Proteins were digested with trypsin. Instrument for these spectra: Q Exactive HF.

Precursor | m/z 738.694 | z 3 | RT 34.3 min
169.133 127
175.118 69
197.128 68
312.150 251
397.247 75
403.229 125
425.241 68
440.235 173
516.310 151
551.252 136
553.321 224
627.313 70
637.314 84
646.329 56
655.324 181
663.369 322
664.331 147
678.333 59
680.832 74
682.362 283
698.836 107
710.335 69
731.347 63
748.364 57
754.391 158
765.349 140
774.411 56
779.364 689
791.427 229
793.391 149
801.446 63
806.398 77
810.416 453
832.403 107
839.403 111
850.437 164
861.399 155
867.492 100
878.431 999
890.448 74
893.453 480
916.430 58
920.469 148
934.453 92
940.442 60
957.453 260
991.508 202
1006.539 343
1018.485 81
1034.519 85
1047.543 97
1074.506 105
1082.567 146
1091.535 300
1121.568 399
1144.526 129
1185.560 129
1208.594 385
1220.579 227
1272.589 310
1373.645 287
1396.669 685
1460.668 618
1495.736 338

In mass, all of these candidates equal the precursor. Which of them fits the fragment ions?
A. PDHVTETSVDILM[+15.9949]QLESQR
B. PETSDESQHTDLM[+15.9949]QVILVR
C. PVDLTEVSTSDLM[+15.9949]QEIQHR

Option C, PVDLTEVSTSDLM[+15.9949]QEIQHR.

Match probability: 0.99
Fragment ions: 169.13 a(2)+, 175.12 y(1)+, 197.13 b(2)+, 312.15 b(3)+, 425.24 b(4)+, 440.24 y(3)+, 553.32 y(4)+, 637.31 b(6)-H2O+, 655.32 b(6)+, 682.36 y(5)+, 754.39 b(7)+, 793.39 y(6)-NH3+, 810.42 y(6)+, 893.45 y(7)-CH4SO+, 940.44 y(7)-NH3+, 957.45 y(7)+, 1006.54 y(8)-CH4SO+, 1121.57 y(9)-CH4SO+, 1144.53 b(11)+, 1185.56 y(9)+, 1208.59 y(10)-CH4SO+, 1272.59 y(10)+, 1373.65 y(11)+, 1396.67 y(12)-CH4SO+, 1460.67 y(12)+, 1495.74 y(13)-CH4SO+